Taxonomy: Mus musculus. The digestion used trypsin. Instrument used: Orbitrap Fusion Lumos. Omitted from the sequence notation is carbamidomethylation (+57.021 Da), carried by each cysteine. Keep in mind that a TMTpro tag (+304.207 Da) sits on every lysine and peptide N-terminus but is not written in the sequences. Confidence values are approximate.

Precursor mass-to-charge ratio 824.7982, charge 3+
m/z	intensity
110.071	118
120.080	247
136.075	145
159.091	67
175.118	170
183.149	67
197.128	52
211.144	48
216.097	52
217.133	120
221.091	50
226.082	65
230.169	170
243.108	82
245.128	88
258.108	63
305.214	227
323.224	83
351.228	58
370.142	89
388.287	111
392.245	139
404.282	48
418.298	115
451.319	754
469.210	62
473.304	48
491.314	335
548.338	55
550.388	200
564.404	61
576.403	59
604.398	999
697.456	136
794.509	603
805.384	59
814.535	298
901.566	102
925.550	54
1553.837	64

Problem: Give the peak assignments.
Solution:
451.32 → y1 +K
550.39 → y2 +V
697.46 → y3 +F
794.51 → y4 +P
925.55 → y5 +M
392.25 → b1 +S
491.31 → b2 +V
604.40 → b3 +L
814.54 → b5 +PL
901.57 → b6 +S
473.30 → b2-H2O
576.40 → a3
183.15 → int(LP-CO)
211.14 → int(LP)
216.10 → int(SQ)
217.13 → int(PF-CO)
243.11 → int(QN)
245.13 → int(PF)
258.11 → int(QE)
120.08 → imm F
305.21 → tag ion

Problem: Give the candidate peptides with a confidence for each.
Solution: SVLPLSQNQEFMPFVK, 99%